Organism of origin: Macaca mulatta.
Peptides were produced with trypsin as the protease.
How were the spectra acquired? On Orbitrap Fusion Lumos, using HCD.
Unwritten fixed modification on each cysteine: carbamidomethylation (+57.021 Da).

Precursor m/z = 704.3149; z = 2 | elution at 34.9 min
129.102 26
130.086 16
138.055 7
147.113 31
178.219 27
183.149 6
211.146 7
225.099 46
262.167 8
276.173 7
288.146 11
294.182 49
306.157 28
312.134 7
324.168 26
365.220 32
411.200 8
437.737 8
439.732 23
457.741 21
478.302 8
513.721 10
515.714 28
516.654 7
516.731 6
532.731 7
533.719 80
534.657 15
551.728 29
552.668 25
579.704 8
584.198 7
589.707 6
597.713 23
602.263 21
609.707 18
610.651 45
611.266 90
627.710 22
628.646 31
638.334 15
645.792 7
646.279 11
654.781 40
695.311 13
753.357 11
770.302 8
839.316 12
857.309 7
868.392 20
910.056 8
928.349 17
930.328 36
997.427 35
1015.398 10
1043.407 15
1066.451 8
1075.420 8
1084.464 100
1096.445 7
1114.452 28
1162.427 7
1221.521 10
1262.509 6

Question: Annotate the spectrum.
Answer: 147.113 -> y1 +K, 294.182 -> y2 +F, 365.220 -> y3 +A, 478.302 -> y4 +I, 638.334 -> y5 +C, 753.357 -> y6 +D, 868.392 -> y7 +D, 997.427 -> y8 +E, 1084.464 -> y9 +S, 1221.521 -> y10 +H, 611.266 -> y10²⁺, 654.781 -> y11²⁺ +S, 324.168 -> b3 +VSH, 411.200 -> b4 +S, 770.302 -> b7 +EDD, 930.328 -> b8 +C, 1043.407 -> b9 +I, 1114.452 -> b10 +A, 129.102 -> y1-H2O, 130.086 -> y1-NH3, 276.173 -> y2-H2O, 1066.451 -> y9-H2O, 602.263 -> y10-H2O²⁺, 306.157 -> b3-H2O, 1096.445 -> b10-H2O, 695.311 -> parent-H2O²⁺, 225.099 -> SH internal, 312.134 -> SHS internal

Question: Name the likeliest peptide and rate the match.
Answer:
- VSHSEDDCIAFK | high, 99%

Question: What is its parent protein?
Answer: Complement C3 (C3, H9EXI6), residues 1451 to 1462; number of other genes with the same peptide: 1.